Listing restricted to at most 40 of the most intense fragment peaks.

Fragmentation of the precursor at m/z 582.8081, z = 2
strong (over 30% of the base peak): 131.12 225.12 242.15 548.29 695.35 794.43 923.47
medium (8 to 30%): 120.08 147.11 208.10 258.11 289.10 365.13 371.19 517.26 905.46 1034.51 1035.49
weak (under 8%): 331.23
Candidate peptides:
  LQEVFGC[Carbamidomethyl]AIK (prob. 0.99)
Modifications: carbamidomethylation on C7
Molecular formula: C52H85N13O15S
Backbone bonds with an ion: 6 of 9
Taxon: Canis lupus
Precursor neutral mass: 1163.602 Da
Residues the ladder does not order: L1-Q2, G6-C7, A8-I9
Annotated peaks: immonium F = 120.08 | y(1) = 147.11 | b(2)-NH3 = 225.12 | b(2) = 242.15 | internal-QE = 258.11 | internal-GC[Carbamidomethyl]A = 289.10 | y(3) = 331.23 | internal-FGC[Carbamidomethyl] = 365.13 | b(3) = 371.19 | y(9)-H2O++ = 517.26 | y(5) = 548.29 | y(6) = 695.35 | y(7) = 794.43 | y(8)-H2O = 905.46 | y(8) = 923.47 | y(9)-NH3 = 1034.51

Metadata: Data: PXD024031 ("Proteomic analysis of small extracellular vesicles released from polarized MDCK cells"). The sample was prepared from Canis lupus familiaris. Conditions of this sample: strain: MDCK; material: small extracellular vesicles (100,000 g pellet) from conditioned medium; medium: culture medium without fetal bovine serum. Digestion of the proteins employed trypsin. The instrument in this experiment was Q Exactive.